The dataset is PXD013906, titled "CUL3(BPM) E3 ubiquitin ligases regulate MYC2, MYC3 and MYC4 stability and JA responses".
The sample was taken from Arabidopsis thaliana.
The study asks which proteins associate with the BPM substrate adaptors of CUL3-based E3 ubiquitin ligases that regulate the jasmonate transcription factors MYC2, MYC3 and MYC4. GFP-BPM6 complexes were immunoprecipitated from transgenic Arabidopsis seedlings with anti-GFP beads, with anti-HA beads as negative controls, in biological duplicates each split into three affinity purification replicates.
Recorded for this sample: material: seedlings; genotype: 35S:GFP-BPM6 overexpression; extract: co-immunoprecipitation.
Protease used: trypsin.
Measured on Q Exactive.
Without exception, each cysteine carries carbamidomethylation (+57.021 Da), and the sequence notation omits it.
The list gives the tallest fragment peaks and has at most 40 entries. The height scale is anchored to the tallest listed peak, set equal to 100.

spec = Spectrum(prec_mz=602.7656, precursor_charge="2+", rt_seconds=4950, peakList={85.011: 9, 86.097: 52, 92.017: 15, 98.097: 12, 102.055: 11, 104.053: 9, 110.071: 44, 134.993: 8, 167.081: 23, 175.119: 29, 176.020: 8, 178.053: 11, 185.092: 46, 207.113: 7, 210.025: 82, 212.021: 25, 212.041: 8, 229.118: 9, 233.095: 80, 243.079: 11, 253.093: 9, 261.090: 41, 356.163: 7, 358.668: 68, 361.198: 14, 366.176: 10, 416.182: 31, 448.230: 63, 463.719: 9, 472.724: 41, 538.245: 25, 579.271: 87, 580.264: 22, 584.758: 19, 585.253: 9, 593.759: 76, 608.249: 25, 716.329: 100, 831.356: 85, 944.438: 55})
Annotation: Imm-L/I 86.097, a1 102.055, Imm-M 104.053, Imm-H 110.071, y1 175.119, int. LD 229.118, a2 233.095, b2-H2O 243.079, int. DH 253.093, b2 261.090, b3-H2O 356.163, y5++ 358.668, y2 361.198, int. LDH 366.176, y6++ 416.182, y3 448.230, y7-H2O++ 463.719, y7++ 472.724, y8++ 538.245, y4 579.271, precursor-H2O++ 593.759, b5-H2O 608.249, y5 716.329, y6 831.356, y7 944.438
Ranking:
1) EMLDHMSWR, probability 0.99
PTMs: none
Chemical formula: C51H77N15O15S2
Calculated mass: 1203.5165 Da
Mass error: +0.1 ppm
Share of listed intensity explained: 77%
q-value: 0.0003
Order taken from the database: none